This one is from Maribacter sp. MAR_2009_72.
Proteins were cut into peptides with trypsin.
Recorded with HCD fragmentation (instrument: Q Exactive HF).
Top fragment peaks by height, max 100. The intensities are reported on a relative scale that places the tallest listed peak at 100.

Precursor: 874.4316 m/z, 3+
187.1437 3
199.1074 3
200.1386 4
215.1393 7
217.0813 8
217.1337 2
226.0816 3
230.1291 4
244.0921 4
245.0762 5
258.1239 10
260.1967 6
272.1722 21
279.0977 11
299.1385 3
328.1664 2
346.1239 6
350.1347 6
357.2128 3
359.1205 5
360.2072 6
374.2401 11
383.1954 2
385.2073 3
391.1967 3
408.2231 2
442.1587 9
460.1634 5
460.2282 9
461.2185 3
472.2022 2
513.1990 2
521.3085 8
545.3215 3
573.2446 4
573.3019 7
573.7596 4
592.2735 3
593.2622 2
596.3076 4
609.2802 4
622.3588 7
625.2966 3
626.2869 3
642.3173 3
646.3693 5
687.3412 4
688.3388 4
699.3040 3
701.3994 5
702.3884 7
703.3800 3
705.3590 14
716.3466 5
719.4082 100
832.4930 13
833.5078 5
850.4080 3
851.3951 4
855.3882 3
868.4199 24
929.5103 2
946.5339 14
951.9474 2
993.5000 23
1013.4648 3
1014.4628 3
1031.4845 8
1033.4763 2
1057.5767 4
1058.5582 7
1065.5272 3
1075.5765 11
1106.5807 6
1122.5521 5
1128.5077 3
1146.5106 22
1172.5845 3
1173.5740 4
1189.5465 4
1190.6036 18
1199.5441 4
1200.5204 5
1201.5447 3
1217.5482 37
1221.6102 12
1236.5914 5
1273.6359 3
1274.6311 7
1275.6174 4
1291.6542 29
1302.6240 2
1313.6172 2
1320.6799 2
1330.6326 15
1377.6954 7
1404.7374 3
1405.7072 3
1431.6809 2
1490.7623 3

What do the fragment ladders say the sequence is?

A neutral mass of 2620.273 Da follows from the precursor at m/z 874.4316 with charge 3+.

The y ions, taken from the C-terminus, build up from water plus a proton (19.018):
y2 260.1967: +241.1789 = a gap that could be K + L/I
y3 374.2401: +114.0434 = N
y4 521.3085: +147.0684 = F
y5 622.3588: +101.0503 = T
y6 719.4082: +97.0494 = P
y7 832.4930: +113.0848 = L/I
y8 946.5339: +114.0409 = N
y9 1075.5765: +129.0426 = E
y10 1190.6036: +115.0271 = D
y11 1291.6542: +101.0506 = T
y12 1404.7374: +113.0832 = L/I
Final y -> MH+: 1216.54 = a gap that this step does not resolve

From a start of one proton (1.007), the b ions read from the N-terminal end:
b(n) 391.1967: +390.1894 = a gap that this step does not resolve
b(n) 592.2735: +201.0768 = a gap that could be N + S
b(n) 705.3590: +113.0855 = L/I
b(n) 868.4199: +163.0609 = Y
b(n) 1031.4845: +163.0646 = Y
b(n) 1146.5106: +115.0261 = D
b(n) 1217.5482: +71.0376 = A
b(n) 1330.6326: +113.0844 = L/I
b(n) 1431.6809: +101.0483 = T

What the steps support is <gap 390.1894><gap 201.0768>LYYDALTDENLPTFN<gap 241.1789>; they leave the rest open. L is written for L/I.

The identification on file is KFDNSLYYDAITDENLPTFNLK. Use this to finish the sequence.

390.1894: KFD, 390.190 by calculation
201.0768: NS, 201.075 by calculation
241.1789: LK, 241.179 by calculation
Calculated mass 2620.270 Da; observed 2620.273 Da.

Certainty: confident, 99%
Fragment assignments: 719.41 is y6+; 1217.55 is b10+; 1291.65 is y11+; 868.42 is b7+; 1146.51 is b9+; 1190.60 is y10+; 1330.63 is b11+; 946.53 is y8+; 705.36 is b6+; 832.49 is y7+; 374.24 is y3+; 279.10 is internal-YD; 1075.58 is y9+; 442.16 is internal-YYD; 521.31 is y4+; 1031.48 is b8+; 217.08 is internal-TD; 573.30 is internal-PTFNL; 702.39 is y6-NH3+; 1058.56 is y9-NH3+; 1274.63 is y11-NH3+; 215.14 is internal-IT; 622.36 is y5+; 360.21 is y6++; 260.20 is y2+; 346.12 is internal-TDE; 350.13 is internal-YDA; 245.08 is internal-DE; 1200.52 is b10-NH3+; 716.35 is b12++; 359.12 is internal-DEN; 701.40 is y6-H2O+; 1199.54 is b10-H2O+; 244.09 is internal-EN; 1189.55 is a10+; 1057.58 is y9-H2O+; 687.34 is b6-H2O+; 609.28 is b10++; 851.40 is b7-NH3+; 573.76 is b9++; 391.20 is b3+; 1404.74 is y12+; 187.14 is internal-IT-CO; 1014.46 is b8-NH3+; 199.11 is internal-PT; 1273.64 is y11-H2O+; 1128.51 is b9-H2O+; 357.21 is y3-NH3+; 1013.46 is b8-H2O+; 226.08 is internal-EN-H2O; 850.41 is b7-H2O+; 592.27 is b5+; 929.51 is y8-NH3+; 1313.62 is b11-NH3+; 1431.68 is b12+; 513.20 is internal-YYDA; 951.95 is b16++; 472.20 is internal-DENL
Looks chimeric with: WALGVDLPNSVTSFGGK (2+, m/z 874.46): 258.12 is b2+; 408.22 is y4+; 596.31 is y6+; 993.50 is y10+; 1106.58 is y11+; 1221.61 is y12+; 1320.68 is y13+; 1377.70 is y14+